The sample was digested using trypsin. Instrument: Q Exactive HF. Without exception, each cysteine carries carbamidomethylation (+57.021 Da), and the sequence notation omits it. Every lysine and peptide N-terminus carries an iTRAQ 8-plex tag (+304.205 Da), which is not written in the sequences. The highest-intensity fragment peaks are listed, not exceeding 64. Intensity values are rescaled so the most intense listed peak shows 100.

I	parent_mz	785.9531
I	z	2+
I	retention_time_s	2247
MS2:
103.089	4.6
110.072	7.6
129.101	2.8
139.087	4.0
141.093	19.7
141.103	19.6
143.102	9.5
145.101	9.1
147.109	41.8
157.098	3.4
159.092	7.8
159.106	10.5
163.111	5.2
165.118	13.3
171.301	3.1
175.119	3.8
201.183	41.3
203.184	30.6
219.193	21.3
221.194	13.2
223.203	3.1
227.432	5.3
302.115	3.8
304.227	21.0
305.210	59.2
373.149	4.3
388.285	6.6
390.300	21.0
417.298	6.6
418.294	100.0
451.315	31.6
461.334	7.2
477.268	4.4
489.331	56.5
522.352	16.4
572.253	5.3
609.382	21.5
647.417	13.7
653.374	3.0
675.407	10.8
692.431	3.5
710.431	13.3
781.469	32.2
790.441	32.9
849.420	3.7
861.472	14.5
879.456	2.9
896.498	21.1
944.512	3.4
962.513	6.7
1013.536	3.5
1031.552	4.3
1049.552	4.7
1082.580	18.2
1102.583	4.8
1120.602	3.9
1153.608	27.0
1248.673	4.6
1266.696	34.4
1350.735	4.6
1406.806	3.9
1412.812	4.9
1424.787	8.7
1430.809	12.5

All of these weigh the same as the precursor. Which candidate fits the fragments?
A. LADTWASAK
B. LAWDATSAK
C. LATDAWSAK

B
b and y ions with a match: 10 for A, 15 for B and 10 for C.

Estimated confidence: 99%
Identified fragments:
  159.09 imm. W
  302.12 int WD
  305.21 tag ion
  373.15 int AWD
  390.30 a1
  418.29 b1
  451.32 y1
  461.33 a2
  489.33 b2
  522.35 y2
  609.38 y3
  647.42 a3
  675.41 b3
  710.43 y4
  781.47 y5
  790.44 b4
  861.47 b5
  896.50 y6
  944.51 b6-H2O
  962.51 b6
  1031.55 b7-H2O
  1049.55 b7
  1082.58 y7
  1102.58 b8-H2O
  1153.61 y8